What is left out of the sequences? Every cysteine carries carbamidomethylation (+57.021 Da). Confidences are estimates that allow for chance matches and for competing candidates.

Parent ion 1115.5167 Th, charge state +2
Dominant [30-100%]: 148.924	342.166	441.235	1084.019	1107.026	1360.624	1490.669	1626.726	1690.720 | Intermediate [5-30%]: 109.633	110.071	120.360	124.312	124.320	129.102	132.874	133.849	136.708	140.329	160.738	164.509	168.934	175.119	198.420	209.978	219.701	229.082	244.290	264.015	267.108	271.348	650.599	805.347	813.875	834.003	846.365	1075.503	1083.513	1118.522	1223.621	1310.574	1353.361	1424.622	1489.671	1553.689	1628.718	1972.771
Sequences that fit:
- [+42.0106]-ADIVVHENQNNQM[+15.9949]EEVFR [very low, 35%]
Ions assigned: imm. H = 110.07; y1 = 175.12; b2 = 229.08; b3 = 342.17; b4 = 441.24; p-64^2 = 1083.51; p-64^2 M+1 = 1084.02; y9-64 = 1118.52; y10 = 1310.57; y11-64 = 1360.62; y11 = 1424.62; y12-64 = 1489.67; y12-64 M+1 = 1490.67; y13-64 = 1626.73; y13 = 1690.72

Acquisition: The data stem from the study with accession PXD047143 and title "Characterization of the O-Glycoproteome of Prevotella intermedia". The analysed material came from Prevotella intermedia ATCC 25611 = DSM 20706. Recorded for this sample: strain: ATCC 25611. Proteolytic enzyme: trypsin. Spectrometer: Orbitrap Fusion Lumos.